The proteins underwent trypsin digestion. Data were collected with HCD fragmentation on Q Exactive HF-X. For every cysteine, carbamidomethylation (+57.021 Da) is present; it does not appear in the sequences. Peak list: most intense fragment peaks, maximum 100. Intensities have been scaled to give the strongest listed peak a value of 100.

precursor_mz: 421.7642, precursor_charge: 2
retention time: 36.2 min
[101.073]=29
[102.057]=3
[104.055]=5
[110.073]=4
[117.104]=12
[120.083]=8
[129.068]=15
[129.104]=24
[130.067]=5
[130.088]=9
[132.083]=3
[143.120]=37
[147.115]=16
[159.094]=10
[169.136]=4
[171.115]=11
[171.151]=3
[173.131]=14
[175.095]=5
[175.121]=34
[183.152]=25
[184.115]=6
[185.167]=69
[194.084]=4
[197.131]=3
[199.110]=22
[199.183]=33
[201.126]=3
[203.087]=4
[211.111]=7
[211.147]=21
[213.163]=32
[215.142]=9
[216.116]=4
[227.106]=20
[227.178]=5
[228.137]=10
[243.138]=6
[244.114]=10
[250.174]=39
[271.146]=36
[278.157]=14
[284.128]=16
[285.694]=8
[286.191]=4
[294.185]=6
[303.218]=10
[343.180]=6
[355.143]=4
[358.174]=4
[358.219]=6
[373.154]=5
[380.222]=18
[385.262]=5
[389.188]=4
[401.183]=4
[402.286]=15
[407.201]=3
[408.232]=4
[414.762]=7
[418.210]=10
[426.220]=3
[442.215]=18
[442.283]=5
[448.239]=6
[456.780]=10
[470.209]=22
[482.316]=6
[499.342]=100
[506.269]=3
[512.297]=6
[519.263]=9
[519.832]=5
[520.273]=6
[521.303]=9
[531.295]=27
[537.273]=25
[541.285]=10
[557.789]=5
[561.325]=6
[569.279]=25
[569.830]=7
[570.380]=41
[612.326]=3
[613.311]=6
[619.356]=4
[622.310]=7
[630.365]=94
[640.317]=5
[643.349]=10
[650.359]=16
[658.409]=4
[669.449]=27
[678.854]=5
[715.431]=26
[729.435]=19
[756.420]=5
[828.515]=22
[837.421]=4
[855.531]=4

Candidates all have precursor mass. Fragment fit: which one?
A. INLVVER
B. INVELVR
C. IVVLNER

Select C (IVVLNER). Counting the matched b and y ions gives 3 for A, 3 for B and 6 for C.

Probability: 98%
Peak labels: immonium E = 102.06; y1 = 175.12; a2 = 185.17; b2 = 213.16; y3-NH3 = 401.18; y3 = 418.21; y4 = 531.30; y5 = 630.37; y6 = 729.44